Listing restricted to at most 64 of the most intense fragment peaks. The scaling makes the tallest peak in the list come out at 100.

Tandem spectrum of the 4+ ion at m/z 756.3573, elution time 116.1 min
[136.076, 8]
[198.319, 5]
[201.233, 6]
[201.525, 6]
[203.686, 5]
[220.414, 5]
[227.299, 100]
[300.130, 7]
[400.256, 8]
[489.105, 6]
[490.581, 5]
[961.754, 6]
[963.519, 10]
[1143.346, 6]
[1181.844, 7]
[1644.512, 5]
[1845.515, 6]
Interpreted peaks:
400.256 y4
963.519 y9
300.130 b3 +NNA
136.076 immonium Y
Candidate: NNAIVC(+45.99)NIGHFDNEIDMLGLETYPGVK
Assignment confidence: 60%
Precursor neutral mass: 3021.400 Da

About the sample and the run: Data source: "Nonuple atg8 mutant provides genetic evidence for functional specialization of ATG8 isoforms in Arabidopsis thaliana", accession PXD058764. Sample: Arabidopsis thaliana. Sample conditions: strain: Col-0; material: seedlings, 7-day-old; extract: streptavidin pull-down of biotinylated proteins, on-bead trypsin digest. The peptides result from digestion with trypsin. The mass spectrometer used was Orbitrap Exploris 480, with HCD as the fragmentation method.